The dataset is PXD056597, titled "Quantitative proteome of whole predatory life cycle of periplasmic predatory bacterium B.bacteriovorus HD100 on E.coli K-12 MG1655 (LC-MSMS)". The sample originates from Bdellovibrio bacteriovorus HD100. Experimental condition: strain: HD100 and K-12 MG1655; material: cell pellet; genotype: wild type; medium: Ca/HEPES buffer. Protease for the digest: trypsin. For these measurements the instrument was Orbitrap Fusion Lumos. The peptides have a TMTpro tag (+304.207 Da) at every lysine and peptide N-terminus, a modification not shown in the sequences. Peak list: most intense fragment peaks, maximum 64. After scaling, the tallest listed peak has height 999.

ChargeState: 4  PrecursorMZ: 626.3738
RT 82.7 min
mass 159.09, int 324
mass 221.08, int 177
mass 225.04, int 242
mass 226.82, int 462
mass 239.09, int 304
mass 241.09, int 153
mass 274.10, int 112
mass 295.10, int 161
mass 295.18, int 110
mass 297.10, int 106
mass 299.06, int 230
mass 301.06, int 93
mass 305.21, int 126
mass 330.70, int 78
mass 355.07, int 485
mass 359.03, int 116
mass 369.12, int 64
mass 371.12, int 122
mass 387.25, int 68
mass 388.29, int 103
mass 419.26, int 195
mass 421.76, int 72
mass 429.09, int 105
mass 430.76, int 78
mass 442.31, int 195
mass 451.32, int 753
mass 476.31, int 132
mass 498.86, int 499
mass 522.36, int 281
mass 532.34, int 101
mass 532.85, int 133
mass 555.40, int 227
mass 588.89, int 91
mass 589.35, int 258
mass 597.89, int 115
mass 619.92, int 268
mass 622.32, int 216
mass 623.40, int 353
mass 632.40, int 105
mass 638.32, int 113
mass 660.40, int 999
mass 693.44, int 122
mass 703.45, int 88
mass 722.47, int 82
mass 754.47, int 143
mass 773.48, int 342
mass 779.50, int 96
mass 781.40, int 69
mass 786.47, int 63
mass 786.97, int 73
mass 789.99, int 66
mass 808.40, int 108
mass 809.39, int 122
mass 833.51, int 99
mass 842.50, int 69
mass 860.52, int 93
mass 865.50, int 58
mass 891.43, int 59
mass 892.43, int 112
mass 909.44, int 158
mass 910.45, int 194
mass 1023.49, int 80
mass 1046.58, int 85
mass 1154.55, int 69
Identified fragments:
ion	m/z
internal-SAD	274.10
whole tag	305.21
b1	419.26
y2²⁺	442.31
y1	451.32
y3²⁺	498.86
b2	532.34
y4²⁺	555.40
y5²⁺	619.92
a4	632.40
b4	660.40
y6²⁺	693.44
y8-CH4SO²⁺	754.47
b5	773.48
y8²⁺	786.47
y8²⁺ iso1	786.97
y10-CH4SO²⁺	833.51
b6-H2O	842.50
b6	860.52
y10²⁺	865.50
b8	1046.58
Peptide call: NIGAISADAM(+15.99)EILKK (confidence 0.99)
Mods: oxidation on M10; Molecular formula: C92[13C]21H195N21[15N]6O32S; Monoisotopic mass: 2501.4709 Da; Mass error: -1.9 ppm; Share of listed intensity explained: 42%; Cleavages seen: 13 of 14; Species: Bdellovibrio bacteriovorus; Neutral mass: 2501.466 Da; Order not shown by the fragments: G3-A4
Likely also present: MGEWTWGVTAK (3+), giving y2 522.36, b3 622.32, y3 623.40, y4 722.47, y5 779.50, b4 808.40, b5 909.44